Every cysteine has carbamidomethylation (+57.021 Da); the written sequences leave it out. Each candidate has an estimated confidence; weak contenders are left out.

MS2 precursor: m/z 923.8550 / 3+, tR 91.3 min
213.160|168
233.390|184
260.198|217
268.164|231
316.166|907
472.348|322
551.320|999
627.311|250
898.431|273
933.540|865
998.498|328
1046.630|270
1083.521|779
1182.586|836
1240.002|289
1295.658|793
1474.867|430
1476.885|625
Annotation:
y(2)	260.198
y(4)	472.348
y(8)	933.540
y(9)	1046.630
y(13)	1474.867
b(6)	551.320
b(9)	898.431
b(11)	1083.521
b(12)	1182.586
b(13)	1295.658
internal LV	213.160
internal PGL	268.164
internal PAF	316.166
Sequence: PSPGLVMESGQVLPAFLLCSTLLVIK
How sure: strong
Mods: only the fixed ones | Calculated mass: 2768.5220 Da | Share of listed intensity explained: 81% | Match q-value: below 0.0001 | Source protein: Prostaglandin E synthase (Ptges, Q9JM51) | Position in protein: 2-27 | Species: Mus musculus | Order not shown by the fragments: P1-V6, M7-S9, G10-Q11, P14-L17, C19-L22, L23-V24, I25-K26

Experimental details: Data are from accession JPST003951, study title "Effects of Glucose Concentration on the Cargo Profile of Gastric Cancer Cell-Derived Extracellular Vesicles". Source species: Mus musculus. Conditions of this sample: strain: GAN-KP gastric cancer cells; material: extracellular vesicles from conditioned medium. Proteins were digested with trypsin. The instrument was Q Exactive.